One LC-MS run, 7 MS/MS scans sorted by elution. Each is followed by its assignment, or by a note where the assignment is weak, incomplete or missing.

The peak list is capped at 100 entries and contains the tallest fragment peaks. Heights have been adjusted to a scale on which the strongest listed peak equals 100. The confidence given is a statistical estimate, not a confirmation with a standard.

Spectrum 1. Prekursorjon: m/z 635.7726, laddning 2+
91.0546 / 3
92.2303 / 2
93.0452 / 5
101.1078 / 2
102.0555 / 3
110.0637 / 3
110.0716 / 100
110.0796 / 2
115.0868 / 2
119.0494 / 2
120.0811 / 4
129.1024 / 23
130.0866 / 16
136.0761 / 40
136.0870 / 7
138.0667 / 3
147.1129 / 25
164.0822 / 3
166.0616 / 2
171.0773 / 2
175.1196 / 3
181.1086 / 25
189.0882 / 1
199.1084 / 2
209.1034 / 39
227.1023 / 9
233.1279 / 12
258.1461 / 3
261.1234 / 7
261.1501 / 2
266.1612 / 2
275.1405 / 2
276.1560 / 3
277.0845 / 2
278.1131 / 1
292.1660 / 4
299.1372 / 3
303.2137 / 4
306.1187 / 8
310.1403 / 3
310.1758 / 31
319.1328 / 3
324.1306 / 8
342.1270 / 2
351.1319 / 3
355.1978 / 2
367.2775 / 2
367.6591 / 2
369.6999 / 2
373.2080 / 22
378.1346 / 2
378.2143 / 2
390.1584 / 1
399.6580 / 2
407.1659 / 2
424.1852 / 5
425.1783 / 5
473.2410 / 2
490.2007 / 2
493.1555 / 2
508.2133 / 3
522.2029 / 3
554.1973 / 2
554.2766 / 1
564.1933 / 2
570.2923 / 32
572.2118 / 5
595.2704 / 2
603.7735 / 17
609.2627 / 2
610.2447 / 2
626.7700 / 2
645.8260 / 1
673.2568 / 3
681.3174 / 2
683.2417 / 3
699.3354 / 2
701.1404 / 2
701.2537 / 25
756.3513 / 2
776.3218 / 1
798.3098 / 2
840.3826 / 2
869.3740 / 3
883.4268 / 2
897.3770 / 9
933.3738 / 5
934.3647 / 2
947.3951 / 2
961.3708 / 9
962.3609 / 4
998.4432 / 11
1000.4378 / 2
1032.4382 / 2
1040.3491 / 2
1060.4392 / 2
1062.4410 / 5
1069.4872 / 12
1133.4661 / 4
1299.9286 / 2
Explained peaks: 147.1129 y(1) +K; 310.1758 y(2) +Y; 473.2410 y(3) +Y; 570.2923 y(4) +P; 699.3354 y(5) +E; 1062.4410 y(8) +DTM[Oxidation]; 209.1034 b(2) +HA; 324.1306 b(3) +D; 425.1783 b(4) +T; 572.2118 b(5) +M[Oxidation]; 701.2537 b(6) +E; 351.1319 b(6)++; 798.3098 b(7) +P; 399.6580 b(7)++; 961.3708 b(8) +Y; 129.1024 y(1)-H2O; 130.0866 y(1)-NH3; 292.1660 y(2)-H2O; 998.4432 y(8)-CH4SO; 1069.4872 y(9)-CH4SO; 306.1187 b(3)-H2O; 407.1659 b(4)-H2O; 508.2133 b(5)-CH4SO; 554.1973 b(5)-H2O; 683.2417 b(6)-H2O; 342.1270 b(6)-H2O++; 897.3770 b(8)-CH4SO; 1060.4392 b(9)-CH4SO; 181.1086 a(2); 673.2568 a(6); 933.3738 a(8); 603.7735 precursor-CH4SO++; 626.7700 precursor-H2O++; 199.1084 int. EP-CO; 227.1023 int. EP; 233.1279 int. PY-CO; 261.1234 int. PY; 277.0845 int. M[Oxidation]E; 378.1346 int. TM[Oxidation]E; 424.1852 int. PYY; 101.1078 immonium K; 102.0555 immonium E; 110.0716 immonium H; 136.0761 immonium Y
Peptide: HADTM[Oxidation]EPYYK (secure, 99%)

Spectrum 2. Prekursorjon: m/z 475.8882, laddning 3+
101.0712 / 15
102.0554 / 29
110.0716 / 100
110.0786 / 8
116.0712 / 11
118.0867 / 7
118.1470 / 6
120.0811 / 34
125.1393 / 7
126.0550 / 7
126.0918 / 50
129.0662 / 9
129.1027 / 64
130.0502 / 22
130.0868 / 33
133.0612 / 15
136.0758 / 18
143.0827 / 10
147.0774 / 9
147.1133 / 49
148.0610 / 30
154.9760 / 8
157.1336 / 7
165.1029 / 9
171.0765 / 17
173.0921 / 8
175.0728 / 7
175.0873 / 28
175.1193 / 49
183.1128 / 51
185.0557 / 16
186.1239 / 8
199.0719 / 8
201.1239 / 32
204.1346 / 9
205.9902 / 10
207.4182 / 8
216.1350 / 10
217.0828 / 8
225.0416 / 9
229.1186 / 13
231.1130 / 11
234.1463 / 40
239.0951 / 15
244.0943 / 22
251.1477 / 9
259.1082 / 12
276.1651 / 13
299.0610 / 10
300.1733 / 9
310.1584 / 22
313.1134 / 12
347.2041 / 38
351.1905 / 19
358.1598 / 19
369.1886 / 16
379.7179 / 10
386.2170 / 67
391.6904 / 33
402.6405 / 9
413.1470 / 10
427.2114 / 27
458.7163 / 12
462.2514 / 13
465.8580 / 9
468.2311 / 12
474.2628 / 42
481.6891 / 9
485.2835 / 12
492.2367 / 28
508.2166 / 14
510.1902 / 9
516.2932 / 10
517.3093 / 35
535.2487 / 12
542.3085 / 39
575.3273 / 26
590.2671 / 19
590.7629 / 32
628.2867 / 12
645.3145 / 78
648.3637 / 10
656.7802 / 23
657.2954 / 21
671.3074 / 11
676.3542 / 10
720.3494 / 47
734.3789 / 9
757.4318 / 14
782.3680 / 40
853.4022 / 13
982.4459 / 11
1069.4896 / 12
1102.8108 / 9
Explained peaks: 175.1193 y(1) +R; 386.2170 y(3) +PN; 485.2835 y(4) +V; 542.3085 y(5) +G; 645.3145 y(6) +C; 782.3680 y(7) +H; 391.6904 y(7)++; 853.4022 y(8) +A; 427.2114 y(8)++; 982.4459 y(9) +E; 1069.4896 y(10) +S; 535.2487 y(10)++; 656.7802 y(12)++ +DQ; 229.1186 b(2) +LD; 369.1886 y(3)-NH3; 628.2867 y(6)-NH3; 590.2671 y(11)-H2O++; 590.7629 y(11)-NH3++; 201.1239 a(2); 101.0712 immonium Q; 102.0554 immonium E; 110.0716 immonium H
Peptide: LDQSEAHCGVPNR (probable, 90%)

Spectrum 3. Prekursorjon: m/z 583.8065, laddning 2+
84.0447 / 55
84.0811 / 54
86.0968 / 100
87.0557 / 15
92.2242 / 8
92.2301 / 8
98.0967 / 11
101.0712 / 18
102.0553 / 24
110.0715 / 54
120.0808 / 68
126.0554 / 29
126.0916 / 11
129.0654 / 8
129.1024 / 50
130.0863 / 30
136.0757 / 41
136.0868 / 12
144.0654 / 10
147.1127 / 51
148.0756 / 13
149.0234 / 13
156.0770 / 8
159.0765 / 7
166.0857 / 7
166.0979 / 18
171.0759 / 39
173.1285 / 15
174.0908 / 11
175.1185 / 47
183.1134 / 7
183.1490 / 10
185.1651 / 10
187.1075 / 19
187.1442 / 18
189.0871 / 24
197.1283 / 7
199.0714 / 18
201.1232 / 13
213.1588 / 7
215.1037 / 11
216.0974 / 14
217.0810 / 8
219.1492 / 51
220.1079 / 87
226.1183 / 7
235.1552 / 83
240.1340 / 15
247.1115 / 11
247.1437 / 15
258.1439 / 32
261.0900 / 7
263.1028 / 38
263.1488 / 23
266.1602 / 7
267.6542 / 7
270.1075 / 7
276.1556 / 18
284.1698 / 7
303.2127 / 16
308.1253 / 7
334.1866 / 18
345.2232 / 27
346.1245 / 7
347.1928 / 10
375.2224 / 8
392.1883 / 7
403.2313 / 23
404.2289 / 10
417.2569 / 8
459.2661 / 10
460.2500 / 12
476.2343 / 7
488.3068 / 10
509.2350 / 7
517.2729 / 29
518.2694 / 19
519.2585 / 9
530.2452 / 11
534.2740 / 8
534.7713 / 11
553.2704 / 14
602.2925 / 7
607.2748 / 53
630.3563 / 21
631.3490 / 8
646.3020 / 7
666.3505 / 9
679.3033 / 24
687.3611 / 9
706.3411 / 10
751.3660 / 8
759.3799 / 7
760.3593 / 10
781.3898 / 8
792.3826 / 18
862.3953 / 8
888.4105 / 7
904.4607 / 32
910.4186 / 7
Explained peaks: 147.1127 y(1) +K; 276.1556 y(2) +E; 375.2224 y(3) +V; 488.3068 y(4) +L; 904.4607 y(8); 126.0916 b(1) +[Delta:H(2)C(2)]-V; 263.1488 b(2) +H; 334.1866 b(3) +A; 679.3033 b(6) +SEE; 792.3826 b(7) +L; 129.1024 y(1)-H2O; 130.0863 y(1)-NH3; 258.1439 y(2)-H2O; 98.0967 a(1); 235.1552 a(2); 346.1245 int. SEE; 84.0447 immonium E-H2O; 84.0811 immonium K-NH3; 86.0968 immonium L/I; 102.0553 immonium E; 110.0715 immonium H
Peptide: [Delta:H(2)C(2)]-VHASEELVEK (favoured, 70%); or anything else (outside chance, 30%)

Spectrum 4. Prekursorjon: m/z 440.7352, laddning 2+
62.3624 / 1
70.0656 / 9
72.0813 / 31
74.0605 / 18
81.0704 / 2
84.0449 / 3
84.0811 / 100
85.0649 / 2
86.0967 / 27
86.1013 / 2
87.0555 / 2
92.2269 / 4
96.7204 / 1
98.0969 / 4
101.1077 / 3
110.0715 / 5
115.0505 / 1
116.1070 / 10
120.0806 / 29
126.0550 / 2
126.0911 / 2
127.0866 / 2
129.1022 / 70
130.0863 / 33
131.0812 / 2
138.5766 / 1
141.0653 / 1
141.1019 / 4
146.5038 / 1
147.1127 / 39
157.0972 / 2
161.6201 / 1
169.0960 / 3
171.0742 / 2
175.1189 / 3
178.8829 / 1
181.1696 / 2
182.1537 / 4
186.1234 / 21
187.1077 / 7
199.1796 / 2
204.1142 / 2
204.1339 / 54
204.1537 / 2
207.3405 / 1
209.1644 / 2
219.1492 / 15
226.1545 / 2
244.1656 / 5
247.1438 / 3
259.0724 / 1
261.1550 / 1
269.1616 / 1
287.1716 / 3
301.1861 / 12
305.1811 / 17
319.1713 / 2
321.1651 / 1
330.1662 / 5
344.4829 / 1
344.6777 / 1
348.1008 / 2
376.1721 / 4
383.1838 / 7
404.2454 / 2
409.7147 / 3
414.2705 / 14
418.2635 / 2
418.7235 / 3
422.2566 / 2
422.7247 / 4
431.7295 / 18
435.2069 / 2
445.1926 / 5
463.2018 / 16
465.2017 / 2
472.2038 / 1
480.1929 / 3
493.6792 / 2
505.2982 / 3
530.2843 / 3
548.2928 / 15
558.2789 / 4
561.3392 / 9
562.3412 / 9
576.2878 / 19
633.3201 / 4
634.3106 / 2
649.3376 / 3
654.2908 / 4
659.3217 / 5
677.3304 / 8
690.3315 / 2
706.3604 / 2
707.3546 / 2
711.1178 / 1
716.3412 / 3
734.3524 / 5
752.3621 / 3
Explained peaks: 147.1127 y(1) +K; 204.1339 y(2) +G; 305.1811 y(3) +T; 576.2878 b(5); 677.3304 b(6) +T; 734.3524 b(7) +G; 129.1022 y(1)-H2O; 130.0863 y(1)-NH3; 186.1234 y(2)-H2O; 187.1077 y(2)-NH3; 287.1716 y(3)-H2O; 558.2789 b(5)-H2O; 659.3217 b(6)-H2O; 716.3412 b(7)-H2O; 548.2928 a(5); 649.3376 a(6); 706.3604 a(7); 431.7295 precursor-H2O++; 70.0656 immonium P; 74.0605 immonium T; 84.0811 immonium K-NH3; 86.0967 immonium L/I; 101.1077 immonium K; 120.0806 immonium F
Peptide: FLSMPTGK (uncertain, 45%); or anything else (uncertain, 55%)

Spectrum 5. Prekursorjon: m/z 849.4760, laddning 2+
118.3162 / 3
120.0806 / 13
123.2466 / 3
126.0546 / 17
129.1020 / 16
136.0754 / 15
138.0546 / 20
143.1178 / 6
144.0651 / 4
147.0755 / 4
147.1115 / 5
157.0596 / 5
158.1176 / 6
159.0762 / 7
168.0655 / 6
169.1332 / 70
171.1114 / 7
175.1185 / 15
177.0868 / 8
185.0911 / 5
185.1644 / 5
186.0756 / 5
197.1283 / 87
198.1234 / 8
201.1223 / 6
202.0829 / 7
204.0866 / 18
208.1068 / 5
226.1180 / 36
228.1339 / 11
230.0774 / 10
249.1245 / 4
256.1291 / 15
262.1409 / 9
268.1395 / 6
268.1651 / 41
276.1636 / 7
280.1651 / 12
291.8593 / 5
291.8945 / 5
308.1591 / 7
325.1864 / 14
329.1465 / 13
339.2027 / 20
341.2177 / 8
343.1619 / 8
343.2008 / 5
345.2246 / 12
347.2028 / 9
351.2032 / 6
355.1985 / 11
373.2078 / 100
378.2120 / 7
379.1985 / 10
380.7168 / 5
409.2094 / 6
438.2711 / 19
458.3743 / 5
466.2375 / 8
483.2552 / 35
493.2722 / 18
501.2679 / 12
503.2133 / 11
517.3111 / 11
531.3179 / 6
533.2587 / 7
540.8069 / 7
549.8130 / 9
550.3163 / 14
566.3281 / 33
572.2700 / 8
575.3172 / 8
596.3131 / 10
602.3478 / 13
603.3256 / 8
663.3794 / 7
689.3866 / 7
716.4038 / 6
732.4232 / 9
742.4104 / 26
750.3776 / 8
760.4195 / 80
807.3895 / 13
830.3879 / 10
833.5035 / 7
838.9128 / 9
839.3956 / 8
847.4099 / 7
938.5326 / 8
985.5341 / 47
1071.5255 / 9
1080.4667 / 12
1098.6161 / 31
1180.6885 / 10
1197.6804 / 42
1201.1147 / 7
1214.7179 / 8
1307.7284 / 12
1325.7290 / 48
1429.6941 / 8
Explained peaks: 177.0868 y(2) +AS; 373.2078 y(4) +PV; 501.2679 y(5) +Q; 938.5326 y(9); 531.3179 b(5); 602.3478 b(6) +A; 689.3866 b(7) +S; 760.4195 b(8) +A; 380.7168 b(8)++; 985.5341 b(10) +PQ; 493.2722 b(10)++; 1098.6161 b(11) +L; 549.8130 b(11)++; 1197.6804 b(12) +V; 1325.7290 b(13) +Q; 663.3794 b(13)++; 159.0762 y(2)-H2O; 355.1985 y(4)-H2O; 483.2552 y(5)-H2O; 742.4104 b(8)-H2O; 540.8069 b(11)-H2O++; 1307.7284 b(13)-H2O; 732.4232 a(8); 256.1291 int. SAP; 268.1651 int. PVA; 325.1864 int. VQP; 339.2027 int. PQL; 341.2177 int. QLV; 438.2711 int. PQLV; 566.3281 int. PQLVQ
Peptide: KVTTTASAPQLVQPVAS (secure, 99%)

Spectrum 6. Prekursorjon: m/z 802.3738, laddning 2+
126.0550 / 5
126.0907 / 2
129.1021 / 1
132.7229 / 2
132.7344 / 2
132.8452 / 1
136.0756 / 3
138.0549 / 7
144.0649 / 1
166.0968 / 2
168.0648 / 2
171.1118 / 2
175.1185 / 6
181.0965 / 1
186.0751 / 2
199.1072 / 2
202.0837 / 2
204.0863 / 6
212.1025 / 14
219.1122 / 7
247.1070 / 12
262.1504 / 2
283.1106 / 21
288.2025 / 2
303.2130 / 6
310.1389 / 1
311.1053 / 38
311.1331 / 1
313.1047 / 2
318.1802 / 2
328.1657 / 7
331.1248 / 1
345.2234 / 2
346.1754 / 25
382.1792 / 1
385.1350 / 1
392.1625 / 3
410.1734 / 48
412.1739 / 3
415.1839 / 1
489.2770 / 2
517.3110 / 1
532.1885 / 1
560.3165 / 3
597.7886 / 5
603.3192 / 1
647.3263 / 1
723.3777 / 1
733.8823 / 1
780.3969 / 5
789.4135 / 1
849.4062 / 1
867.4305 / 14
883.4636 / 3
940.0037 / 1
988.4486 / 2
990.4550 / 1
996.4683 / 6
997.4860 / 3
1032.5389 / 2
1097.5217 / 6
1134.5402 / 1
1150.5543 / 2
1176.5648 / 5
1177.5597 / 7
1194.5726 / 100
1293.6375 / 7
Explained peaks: 175.1185 y(1) +R; 288.2025 y(2) +L; 489.2770 y(4) +SN; 560.3165 y(5) +A; 723.3777 y(6) +Y; 780.3969 y(7) +G; 867.4305 y(8) +S; 996.4683 y(9) +E; 1097.5217 y(10) +T; 1194.5726 y(11) +P; 597.7886 y(11)++; 1293.6375 y(12) +V; 647.3263 y(12)++; 311.1053 b(2) +M[Oxidation]Y; 410.1734 b(3) +V; 1176.5648 y(11)-H2O; 247.1070 b(2)-CH4SO; 346.1754 b(3)-CH4SO; 392.1625 b(3)-H2O; 283.1106 a(2); 382.1792 a(3); 171.1118 int. PT-CO; 181.0965 int. PT-H2O; 199.1072 int. PT; 202.0837 int. SN; 415.1839 int. PTES; 136.0756 immonium Y; 1177.5597 y(11)-H2O isotope
Peptide: M[Oxidation]YVPTESGYASNLR (secure, 99%)

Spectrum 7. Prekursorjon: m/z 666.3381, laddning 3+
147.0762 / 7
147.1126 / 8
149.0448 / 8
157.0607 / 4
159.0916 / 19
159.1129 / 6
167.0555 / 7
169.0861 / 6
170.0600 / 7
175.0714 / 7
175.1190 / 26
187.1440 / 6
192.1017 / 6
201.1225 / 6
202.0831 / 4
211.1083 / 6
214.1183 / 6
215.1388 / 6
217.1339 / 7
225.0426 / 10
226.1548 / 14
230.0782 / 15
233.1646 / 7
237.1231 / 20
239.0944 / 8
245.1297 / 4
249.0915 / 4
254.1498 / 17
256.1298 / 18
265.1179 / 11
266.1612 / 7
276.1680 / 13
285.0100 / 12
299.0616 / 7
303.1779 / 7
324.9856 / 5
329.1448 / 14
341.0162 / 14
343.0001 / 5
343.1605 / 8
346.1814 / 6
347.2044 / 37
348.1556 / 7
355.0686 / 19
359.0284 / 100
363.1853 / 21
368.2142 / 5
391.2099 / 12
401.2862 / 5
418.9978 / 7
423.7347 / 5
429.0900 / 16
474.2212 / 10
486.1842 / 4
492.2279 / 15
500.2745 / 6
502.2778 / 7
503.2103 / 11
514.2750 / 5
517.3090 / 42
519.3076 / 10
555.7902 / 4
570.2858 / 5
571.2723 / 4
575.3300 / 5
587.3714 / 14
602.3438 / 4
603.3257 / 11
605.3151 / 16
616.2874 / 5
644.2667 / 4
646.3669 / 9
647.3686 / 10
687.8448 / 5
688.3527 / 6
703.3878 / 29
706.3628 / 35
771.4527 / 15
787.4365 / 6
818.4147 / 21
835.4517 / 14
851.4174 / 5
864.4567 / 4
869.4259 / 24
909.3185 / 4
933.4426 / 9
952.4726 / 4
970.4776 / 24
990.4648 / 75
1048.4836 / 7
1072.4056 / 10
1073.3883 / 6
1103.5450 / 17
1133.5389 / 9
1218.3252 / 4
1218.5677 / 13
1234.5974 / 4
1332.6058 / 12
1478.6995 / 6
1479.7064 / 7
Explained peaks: 147.1126 y(1) +K; 363.1853 y(3) +SE; 492.2279 y(4) +E; 605.3151 y(5) +I; 706.3628 y(6) +T; 869.4259 y(7) +Y; 970.4776 y(8) +T; 1133.5389 y(9) +Y; 1234.5974 y(10) +T; 1478.6995 y(12) +PF; 254.1498 b(2) +[Delta:H(2)C(2)]-LN; 391.2099 b(3) +H; 519.3076 b(4) +K; 864.4567 b(7) +PFT; 514.2750 b(8)++ +Y; 474.2212 y(4)-H2O; 688.3527 y(6)-H2O; 851.4174 y(7)-H2O; 952.4726 y(8)-H2O; 237.1231 b(2)-NH3; 502.2778 b(4)-NH3; 423.7347 b(7)-H2O++; 555.7902 b(9)-H2O++; 687.8448 b(11)-H2O++; 226.1548 a(2); 1479.7064 y(12) isotope
Peptide: [Delta:H(2)C(2)]-LNHKPFTYTYTIESEK (favoured, 80%); or anything else (outside chance, 20%)

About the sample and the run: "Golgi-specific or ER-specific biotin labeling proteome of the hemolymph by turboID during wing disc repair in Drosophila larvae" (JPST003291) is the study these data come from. Sample organism: Drosophila melanogaster. Larval hemolymph was collected; biotinylated proteins were captured on NeutrAvidin beads, trypsin-digested and desalted on SDB tips. Peptides ran on EASY-nLC 1200 with a C18 nano column and Q Exactive in data-dependent mode, with label-free quantification. Recorded for this sample: material: larval hemolymph; genotype: fat body Mgat2-V5-TurboID (Golgi-targeted); treatment: wing disc ablation. Proteolysis: trypsin. For these measurements the instrument was Q Exactive and fragmentation was done by HCD.